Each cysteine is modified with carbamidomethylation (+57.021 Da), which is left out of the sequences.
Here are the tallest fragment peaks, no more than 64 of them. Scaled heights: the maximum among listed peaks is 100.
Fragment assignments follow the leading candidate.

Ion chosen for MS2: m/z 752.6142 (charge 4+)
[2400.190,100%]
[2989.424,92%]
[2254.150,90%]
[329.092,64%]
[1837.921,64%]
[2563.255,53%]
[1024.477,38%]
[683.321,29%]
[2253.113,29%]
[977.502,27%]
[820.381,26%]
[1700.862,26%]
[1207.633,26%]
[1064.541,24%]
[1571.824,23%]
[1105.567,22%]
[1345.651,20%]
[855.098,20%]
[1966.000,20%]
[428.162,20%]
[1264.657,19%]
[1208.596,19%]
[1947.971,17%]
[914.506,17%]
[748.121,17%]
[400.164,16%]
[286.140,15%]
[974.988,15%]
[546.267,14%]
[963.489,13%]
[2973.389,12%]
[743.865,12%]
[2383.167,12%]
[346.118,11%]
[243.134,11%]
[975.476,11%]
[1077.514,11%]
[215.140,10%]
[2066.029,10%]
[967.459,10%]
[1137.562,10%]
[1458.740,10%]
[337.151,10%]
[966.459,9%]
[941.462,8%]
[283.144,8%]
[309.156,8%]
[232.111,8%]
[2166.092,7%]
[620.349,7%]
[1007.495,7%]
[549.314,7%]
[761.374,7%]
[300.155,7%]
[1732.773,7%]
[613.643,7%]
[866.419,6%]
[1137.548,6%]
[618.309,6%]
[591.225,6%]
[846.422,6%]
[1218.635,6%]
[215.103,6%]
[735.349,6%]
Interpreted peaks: 2400.19 is y20 | 329.09 is b3-NH3 | 1837.92 is y15 | 2563.26 is y21 | 1024.48 is y8 | 683.32 is y5 | 2253.11 is y19 | 820.38 is y6 | 1700.86 is y14 | 1571.82 is y13 | 1345.65 is y11 | 855.10 is y21^3+ | 1966.00 is y16 | 428.16 is b4-NH3 | 1208.60 is y10 | 1947.97 is y16-H2O | 748.12 is precursor-H2O^4+ | 974.99 is y16-NH3^2+ | 546.27 is y4 | 2383.17 is y20-NH3 | 346.12 is b3 | 243.13 is internal-EL | 215.14 is internal-EL-CO | 967.46 is y7 | 1458.74 is y12 | 941.46 is y23^3+ | 2166.09 is y18 | 1137.55 is y9 | 591.23 is b5-NH3
First choice: QGCVYFSTVQHELLHALGFHHEQNR 0.99
Modified residues: only the fixed ones; Calculated monoisotopic mass: 3006.4307 Da; Bond coverage: 19 of 24; Taxon: Danio rerio; Order taken from the database: Q1-G2, T8-V9, E22-R25

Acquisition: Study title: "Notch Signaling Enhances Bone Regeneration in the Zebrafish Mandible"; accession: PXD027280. Organism of origin: Danio rerio. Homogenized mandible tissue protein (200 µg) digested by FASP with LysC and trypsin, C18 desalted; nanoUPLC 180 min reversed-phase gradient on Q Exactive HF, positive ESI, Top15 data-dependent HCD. The sample: material: regenerating mandible tissue. The peptides result from digestion with trypsin. Measurements were performed with Q Exactive HF as the instrument. These are deconvoluted peaks, so an ion of higher charge, the precursor included, can appear at its 1+ m/z.